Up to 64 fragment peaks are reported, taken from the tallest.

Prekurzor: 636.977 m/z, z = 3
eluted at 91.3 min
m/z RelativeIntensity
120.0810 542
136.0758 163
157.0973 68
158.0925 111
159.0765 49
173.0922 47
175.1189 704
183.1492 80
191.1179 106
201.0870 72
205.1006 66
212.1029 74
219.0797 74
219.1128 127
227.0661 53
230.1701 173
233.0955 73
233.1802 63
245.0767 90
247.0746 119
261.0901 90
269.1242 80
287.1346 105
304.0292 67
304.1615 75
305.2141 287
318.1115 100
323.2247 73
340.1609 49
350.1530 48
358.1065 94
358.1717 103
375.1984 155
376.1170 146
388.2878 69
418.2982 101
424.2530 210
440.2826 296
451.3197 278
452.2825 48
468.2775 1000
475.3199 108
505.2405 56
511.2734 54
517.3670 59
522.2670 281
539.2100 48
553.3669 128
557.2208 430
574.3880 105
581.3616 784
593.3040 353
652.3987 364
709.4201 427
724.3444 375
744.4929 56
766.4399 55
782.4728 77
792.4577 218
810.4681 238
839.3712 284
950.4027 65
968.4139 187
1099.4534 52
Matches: {"[+304.2071]-YIAGTMEDMAFAER": 0.99}
Formula: C77[13C]7H130N18[15N]2O26S2
Calculated monoisotopic mass: 1907.9082 Da
Bond coverage: 13 of 13
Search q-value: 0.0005
Order not fixed by the main ion series: none
Ions assigned:
175.1189,y1
304.1615,y2
375.1984,y3
522.2670,y4
593.3040,y5
724.3444,y6
839.3712,y7
968.4139,y8
1099.4534,y9
468.2775,b1
581.3616,b2
652.3987,b3
709.4201,b4
810.4681,b5
158.0925,y1-NH3
287.1346,y2-NH3
358.1717,y3-NH3
505.2405,y4-NH3
950.4027,y8-H2O
792.4577,b5-H2O
440.2826,a1
553.3669,a2
782.4728,a5
159.0765,int GT
173.0922,int AE-CO
191.1179,int AF-CO
201.0870,int AE
205.1006,int TM-CO
219.0797,int DM-CO
219.1128,int AF
227.0661,int ED-H2O
233.0955,int TM
245.0767,int ED
247.0746,int DM
261.0901,int ME
318.1115,int DMA
350.1530,int MAF
358.1065,int MED-H2O
376.1170,int MED
120.0810,immonium F
136.0758,immonium Y
305.2141,whole tag

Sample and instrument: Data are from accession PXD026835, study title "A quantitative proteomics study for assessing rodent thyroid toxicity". Sample origin: Rattus norvegicus. Sample details: strain: Wistar (RjHan:WI), male; material: liver; fraction: 2. Enzymatic digestion was performed using trypsin. The fragmentation method was HCD, and the measurements were made on Q Exactive HF.